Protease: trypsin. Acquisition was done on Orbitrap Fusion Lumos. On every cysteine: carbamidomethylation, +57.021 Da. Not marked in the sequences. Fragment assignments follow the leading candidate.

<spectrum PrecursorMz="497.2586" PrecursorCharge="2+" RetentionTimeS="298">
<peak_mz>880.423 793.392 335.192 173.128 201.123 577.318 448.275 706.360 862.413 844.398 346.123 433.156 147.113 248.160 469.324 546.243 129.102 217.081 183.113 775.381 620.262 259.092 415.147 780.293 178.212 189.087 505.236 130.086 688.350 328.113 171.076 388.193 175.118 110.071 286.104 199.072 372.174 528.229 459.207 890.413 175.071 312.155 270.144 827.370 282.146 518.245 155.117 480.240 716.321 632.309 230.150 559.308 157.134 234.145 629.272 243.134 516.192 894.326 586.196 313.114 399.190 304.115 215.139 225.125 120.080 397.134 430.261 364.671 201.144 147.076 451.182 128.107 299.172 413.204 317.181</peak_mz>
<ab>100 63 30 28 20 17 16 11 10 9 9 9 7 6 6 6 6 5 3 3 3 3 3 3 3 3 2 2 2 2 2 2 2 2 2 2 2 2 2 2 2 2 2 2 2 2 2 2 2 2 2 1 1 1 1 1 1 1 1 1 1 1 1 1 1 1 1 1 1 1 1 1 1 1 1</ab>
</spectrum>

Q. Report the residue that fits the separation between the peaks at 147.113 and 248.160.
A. The residue matching the gap of 101.047 is threonine (T), residue mass 101.048.

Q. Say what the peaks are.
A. y1 +K at 147.113 | y2 +T at 248.160 | y3 +S at 335.192 | y4 +I at 448.275 | y5 +E at 577.318 | y6 +E at 706.360 | y7 +S at 793.392 | y8 +S at 880.423 | b2 +IS at 201.123 | b5 +SEE at 546.243 | y1-H2O at 129.102 | y1-NH3 at 130.086 | y2-H2O at 230.150 | y3-H2O at 317.181 | y4-H2O at 430.261 | y5-H2O at 559.308 | y6-H2O at 688.350 | y7-H2O at 775.381 | y7-H2O^2 at 388.193 | y8-H2O at 862.413 | b2-H2O at 183.113 | b3-H2O at 270.144 | b4-H2O at 399.190 | b5-H2O at 528.229 | a2 at 173.128 | a5 at 518.245 | int. SS-CO at 147.076 | int. ST-H2O at 171.076 | int. SS at 175.071 | int. ST at 189.087 | int. SE-H2O at 199.072 | int. EI-CO at 215.139 | int. SE at 217.081 | int. EI-H2O at 225.125 | int. EI at 243.134 | int. EE at 259.092 | int. SSE-H2O at 286.104 | int. SSE at 304.115 | int. SEE-H2O at 328.113 | int. SEE at 346.123 | int. EEI at 372.174 | int. SSEE at 433.156 | int. SEEI at 459.207

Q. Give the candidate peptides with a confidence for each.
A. ISSEEISTK
Confidence: 99%
Runners-up: -

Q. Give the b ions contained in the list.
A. b2 and b5.